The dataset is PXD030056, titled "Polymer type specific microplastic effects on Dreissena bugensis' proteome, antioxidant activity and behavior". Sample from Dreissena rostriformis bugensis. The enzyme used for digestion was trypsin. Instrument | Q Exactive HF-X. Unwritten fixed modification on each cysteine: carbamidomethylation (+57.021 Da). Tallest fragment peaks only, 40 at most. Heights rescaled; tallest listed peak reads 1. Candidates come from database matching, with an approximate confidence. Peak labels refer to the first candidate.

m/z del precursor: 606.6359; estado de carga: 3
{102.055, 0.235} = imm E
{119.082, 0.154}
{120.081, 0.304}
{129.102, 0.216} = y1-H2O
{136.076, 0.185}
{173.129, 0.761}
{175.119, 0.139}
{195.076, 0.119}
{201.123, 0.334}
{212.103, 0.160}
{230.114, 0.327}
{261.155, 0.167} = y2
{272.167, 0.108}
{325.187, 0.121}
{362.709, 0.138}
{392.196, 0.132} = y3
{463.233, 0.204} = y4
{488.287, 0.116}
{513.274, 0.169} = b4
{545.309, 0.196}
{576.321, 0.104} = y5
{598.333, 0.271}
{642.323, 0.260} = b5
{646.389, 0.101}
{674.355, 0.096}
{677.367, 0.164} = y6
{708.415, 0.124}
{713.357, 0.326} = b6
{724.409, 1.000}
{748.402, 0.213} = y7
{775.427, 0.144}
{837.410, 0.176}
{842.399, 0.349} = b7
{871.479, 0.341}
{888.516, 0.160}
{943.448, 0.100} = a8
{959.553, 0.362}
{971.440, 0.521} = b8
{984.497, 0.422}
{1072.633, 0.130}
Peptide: RQIDEAEEVATIAMNK (confidence 0.90)
Modified residues: none
Elemental formula: C75H128N22O28S
Mass error: -7.2 ppm
Explained intensity: 33%
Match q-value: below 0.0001
From protein: Paramyosin (DPMN_112278, A0A9D4QQI0)
Location: 803-818
Neutral mass: 1816.886 Da
Another precursor seems to contribute: TQFYEGPPFK (2+, m/z 607.30): 230.114 = b2; 488.287 = y4; 545.309 = y5; 674.355 = y6; 837.410 = y7